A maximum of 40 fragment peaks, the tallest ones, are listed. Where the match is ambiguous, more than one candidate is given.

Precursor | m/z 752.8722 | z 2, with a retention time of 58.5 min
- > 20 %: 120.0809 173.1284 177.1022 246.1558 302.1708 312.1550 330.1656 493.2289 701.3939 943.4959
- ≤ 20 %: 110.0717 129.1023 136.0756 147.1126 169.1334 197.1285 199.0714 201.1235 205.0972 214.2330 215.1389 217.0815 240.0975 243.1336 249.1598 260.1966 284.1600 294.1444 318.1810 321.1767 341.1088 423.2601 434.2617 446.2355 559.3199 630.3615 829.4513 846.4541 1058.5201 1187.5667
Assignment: GFIEDNQAAIAEAR (confidence 99%)
Formula: C64H101N19O23
Calculated mass: 1503.7318 Da
Mass error: -1.3 ppm
Intensity explained: 34%
Cleavages seen: 10 of 13
Protein: ATP-dependent 6-phosphofructokinase (PFK2, A6ZMR7)
Taxon: Saccharomyces cerevisiae
Peptide ends: one end was not made by the enzyme
Ions assigned:
m/z 120.0809: immonium F
m/z 177.1022: a2
m/z 205.0972: b2
m/z 246.1558: y2
m/z 318.1810: b3
m/z 446.2355: y4
m/z 559.3199: y5
m/z 630.3615: y6
m/z 701.3939: y7
m/z 829.4513: y8
m/z 943.4959: y9
m/z 1058.5201: y10
m/z 1187.5667: y11

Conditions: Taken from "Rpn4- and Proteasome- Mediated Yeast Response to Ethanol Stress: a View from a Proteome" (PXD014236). The sample was taken from Saccharomyces cerevisiae. Conditions of this sample: medium: YPD. Digestion was done with trypsin. MS/MS acquired on Q Exactive HF.